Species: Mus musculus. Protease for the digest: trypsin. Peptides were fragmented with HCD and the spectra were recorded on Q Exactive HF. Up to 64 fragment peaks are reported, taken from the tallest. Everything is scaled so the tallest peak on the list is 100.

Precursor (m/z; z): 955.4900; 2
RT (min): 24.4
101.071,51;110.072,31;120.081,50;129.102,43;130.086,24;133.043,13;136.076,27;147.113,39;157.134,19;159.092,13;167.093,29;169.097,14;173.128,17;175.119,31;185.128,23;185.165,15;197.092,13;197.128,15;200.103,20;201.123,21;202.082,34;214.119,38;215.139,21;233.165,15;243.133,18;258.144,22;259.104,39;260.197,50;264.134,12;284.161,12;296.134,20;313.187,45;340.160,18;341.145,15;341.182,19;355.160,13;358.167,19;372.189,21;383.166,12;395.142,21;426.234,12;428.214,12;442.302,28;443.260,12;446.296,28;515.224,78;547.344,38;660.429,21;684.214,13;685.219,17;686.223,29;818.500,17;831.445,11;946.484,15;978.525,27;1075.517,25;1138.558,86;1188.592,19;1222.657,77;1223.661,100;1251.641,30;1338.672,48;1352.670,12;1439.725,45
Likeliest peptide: VNSGLTSIC[+57.0215]C[+57.0215]SALTSVLK
Reliability: 99%
Modifications: carbamidomethylation on C9 and carbamidomethylation on C10
Calculated monoisotopic mass: 1908.9649 Da
Precursor error: +0.3 ppm
Share of listed intensity explained: 40%
Bond coverage: 13 of 17
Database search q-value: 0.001
Source protein: NACHT, LRR and PYD domains-containing protein 3 (Nlrp3, Q8R4B8)
Precursor neutral mass: 1908.965 Da
Order not shown by the fragments: V1-N2, S3-G4, S11-A12, S15-V16
Ion assignments:
* 147.113 = y1+
* 260.197 = y2+
* 446.296 = y4+
* 547.344 = y5+
* 660.429 = y6+
* 818.500 = y8+
* 978.525 = y9+
* 1138.558 = y10+
* 1251.641 = y11+
* 1338.672 = y12+
* 1439.725 = y13+
* 214.119 = b2+
* 358.167 = b4+
* 129.102 = y1-H2O+
* 130.086 = y1-NH3+
* 197.092 = b2-NH3+
* 340.160 = b4-H2O+
* 341.145 = b4-NH3+
* 946.484 = p-H2O++
* 258.144 = int. SGL
* 259.104 = int. NSG
* 372.189 = int. NSGL
* 133.043 = imm C(cam)